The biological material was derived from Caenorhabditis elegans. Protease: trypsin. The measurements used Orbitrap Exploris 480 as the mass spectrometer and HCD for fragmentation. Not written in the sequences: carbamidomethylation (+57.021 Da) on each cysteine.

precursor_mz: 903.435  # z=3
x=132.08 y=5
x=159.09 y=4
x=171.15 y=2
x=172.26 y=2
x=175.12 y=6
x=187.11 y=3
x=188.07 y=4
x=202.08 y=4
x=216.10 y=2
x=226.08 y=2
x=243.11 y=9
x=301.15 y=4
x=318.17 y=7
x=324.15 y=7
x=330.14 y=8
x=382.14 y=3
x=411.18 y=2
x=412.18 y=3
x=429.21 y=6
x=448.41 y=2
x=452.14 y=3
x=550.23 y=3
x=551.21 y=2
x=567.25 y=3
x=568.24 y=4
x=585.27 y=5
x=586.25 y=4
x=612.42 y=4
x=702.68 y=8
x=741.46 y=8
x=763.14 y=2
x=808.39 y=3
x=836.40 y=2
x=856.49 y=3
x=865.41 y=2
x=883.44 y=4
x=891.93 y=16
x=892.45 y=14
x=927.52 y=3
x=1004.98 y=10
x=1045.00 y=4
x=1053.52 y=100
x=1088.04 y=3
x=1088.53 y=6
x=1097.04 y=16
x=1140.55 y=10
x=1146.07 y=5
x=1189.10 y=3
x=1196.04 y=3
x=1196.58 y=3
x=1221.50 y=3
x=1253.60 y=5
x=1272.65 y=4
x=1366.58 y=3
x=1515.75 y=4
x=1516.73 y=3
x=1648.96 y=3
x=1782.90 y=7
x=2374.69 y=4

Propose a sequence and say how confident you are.
VSNQSSPPEPAVNESEEADEPVLKR
Certainty: confident

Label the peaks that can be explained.
175.12 -> y1+ | 612.42 -> y5+ | 741.46 -> y6+ | 856.49 -> y7+ | 927.52 -> y8+ | 1272.65 -> y11+ | 1515.75 -> y13+ | 1782.90 -> y16+ | 891.93 -> y16++ | 1004.98 -> y18++ | 1053.52 -> y19++ | 1097.04 -> y20++ | 1140.55 -> y21++ | 187.11 -> b2+ | 301.15 -> b3+ | 429.21 -> b4+ | 883.44 -> y16-NH3++ | 1045.00 -> y19-NH3++ | 1088.04 -> y20-H2O++ | 1088.53 -> y20-NH3++ | 412.18 -> b4-NH3+ | 585.27 -> b6-H2O+ | 586.25 -> b6-NH3+ | 202.08 -> SN internal | 216.10 -> QS internal | 243.11 -> NQ internal | 324.15 -> PPE internal | 330.14 -> SNQ internal | 411.18 -> SPPE internal